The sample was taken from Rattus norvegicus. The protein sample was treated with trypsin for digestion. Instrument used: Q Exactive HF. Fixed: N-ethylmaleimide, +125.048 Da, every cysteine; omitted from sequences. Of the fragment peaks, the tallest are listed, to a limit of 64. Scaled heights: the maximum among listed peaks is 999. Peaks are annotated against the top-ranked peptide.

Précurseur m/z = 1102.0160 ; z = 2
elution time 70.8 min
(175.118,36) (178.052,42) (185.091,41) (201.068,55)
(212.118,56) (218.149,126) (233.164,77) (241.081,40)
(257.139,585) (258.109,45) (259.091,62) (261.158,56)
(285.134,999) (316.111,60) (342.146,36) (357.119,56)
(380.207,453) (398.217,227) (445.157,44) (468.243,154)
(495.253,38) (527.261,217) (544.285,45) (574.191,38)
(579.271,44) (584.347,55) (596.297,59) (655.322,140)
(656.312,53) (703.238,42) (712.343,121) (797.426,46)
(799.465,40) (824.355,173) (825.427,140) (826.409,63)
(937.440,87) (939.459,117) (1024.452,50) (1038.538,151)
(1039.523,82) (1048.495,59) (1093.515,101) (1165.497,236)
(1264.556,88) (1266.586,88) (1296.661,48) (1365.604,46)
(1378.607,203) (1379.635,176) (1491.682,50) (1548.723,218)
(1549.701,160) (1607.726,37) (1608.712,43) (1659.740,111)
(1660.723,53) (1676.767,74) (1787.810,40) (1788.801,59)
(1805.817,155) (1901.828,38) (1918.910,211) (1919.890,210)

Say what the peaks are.
218.149 → y2+
468.243 → y4+
596.297 → y5+
824.355 → y6+
937.440 → y7+
1165.497 → y8+
1264.556 → y9+
1378.607 → y10+
1491.682 → y11+
1548.723 → y12+
1676.767 → y13+
1805.817 → y14+
1918.910 → y15+
285.134 → b2+
398.217 → b3+
527.261 → b4+
655.322 → b5+
712.343 → b6+
825.427 → b7+
939.459 → b8+
1038.538 → b9+
1266.586 → b10+
1607.726 → b12+
579.271 → y5-NH3+
1659.740 → y13-NH3+
1787.810 → y14-H2O+
1788.801 → y14-NH3+
380.207 → b3-H2O+
257.139 → a2+
797.426 → a7+
1093.515 → precursor-NH3++
233.164 → FI-CO internal
258.109 → EQ internal
261.158 → FI internal
342.146 → CL internal
357.119 → CQ internal

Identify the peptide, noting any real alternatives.
HFIEQGINVCLCQSYAK, probability 99%

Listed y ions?
y2, y4, y5, y6, y7, y8, y9, y10, y11, y12, y13, y14 and y15.